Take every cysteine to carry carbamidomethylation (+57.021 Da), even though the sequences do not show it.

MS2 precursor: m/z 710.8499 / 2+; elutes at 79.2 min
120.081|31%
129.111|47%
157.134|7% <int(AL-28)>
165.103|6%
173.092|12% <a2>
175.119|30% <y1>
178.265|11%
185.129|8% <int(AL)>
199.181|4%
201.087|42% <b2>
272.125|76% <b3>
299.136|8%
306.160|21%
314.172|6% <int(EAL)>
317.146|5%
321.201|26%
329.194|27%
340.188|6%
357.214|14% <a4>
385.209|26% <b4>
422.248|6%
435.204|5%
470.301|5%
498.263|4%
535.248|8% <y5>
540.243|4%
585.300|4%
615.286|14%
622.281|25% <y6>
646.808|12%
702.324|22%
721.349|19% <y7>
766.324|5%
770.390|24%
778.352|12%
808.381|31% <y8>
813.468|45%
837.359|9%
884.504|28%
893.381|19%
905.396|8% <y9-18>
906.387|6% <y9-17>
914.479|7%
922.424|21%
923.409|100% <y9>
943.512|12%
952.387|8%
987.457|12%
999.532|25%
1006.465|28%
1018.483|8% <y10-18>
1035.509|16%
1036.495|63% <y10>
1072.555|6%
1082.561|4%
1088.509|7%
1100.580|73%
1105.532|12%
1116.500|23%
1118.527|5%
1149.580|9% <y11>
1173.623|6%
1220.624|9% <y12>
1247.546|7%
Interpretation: AEALLN(+0.98)SVSGTSDR
Confidence: firm
Modified residues: deamidation on N6 | Theoretical neutral mass: 1419.6842 Da | Precursor error: +0.8 ppm | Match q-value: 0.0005 | Protein match: Hypothetical conserved protein (RHE_CH02340, Q2K7R6) | Taxon: Rhizobium etli | Neutral mass: 1419.685 Da | Order not fixed by the main ion series: A1-E2, G10-D13

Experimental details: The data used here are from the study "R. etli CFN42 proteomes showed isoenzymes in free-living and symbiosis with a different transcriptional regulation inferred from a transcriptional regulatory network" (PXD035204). organism=Rhizobium etli CFN 42. Experimental condition: strain: CFN42; material: free-living cells; setting: free-living culture; time: 6 h growth; medium: minimal medium with ammonium chloride and succinate. Protease for the digest: trypsin. Acquired on LTQ with HCD.